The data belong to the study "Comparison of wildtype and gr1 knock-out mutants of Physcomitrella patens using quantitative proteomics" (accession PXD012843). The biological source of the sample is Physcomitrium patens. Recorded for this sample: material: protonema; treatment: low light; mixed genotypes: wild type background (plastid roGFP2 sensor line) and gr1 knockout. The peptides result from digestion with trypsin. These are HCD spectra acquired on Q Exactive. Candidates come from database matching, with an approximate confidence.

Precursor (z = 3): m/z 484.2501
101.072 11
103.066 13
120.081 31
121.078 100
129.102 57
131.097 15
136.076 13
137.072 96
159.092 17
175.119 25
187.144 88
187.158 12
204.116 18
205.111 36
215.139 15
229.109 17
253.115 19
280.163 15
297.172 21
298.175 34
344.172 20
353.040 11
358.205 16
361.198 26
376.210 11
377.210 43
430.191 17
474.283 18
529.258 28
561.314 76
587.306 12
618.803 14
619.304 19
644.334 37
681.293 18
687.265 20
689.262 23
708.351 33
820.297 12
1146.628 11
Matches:
- TIKDEGVM[Oxidation]SLWR 0.99
Modifications: oxidation on M8 | Elemental formula: C63H103N17O20S | Monoisotopic mass: 1449.7286 Da | Explained intensity: 37% | Neutral mass: 1449.728 Da | Order not shown by the fragments: T1-I2, K3-E5
Ions assigned: 187.144 [a2], 561.314 [y4], 644.334 [b6], 708.351 [y5], 361.198 [y2], 175.119 [y1], 344.172 [y2-NH3], 619.304 [y10++ M+1], 474.283 [y3], 430.191 [internal KDEG], 159.092 [immonium W], 215.139 [b2], 618.803 [y10++], 587.306 [b5]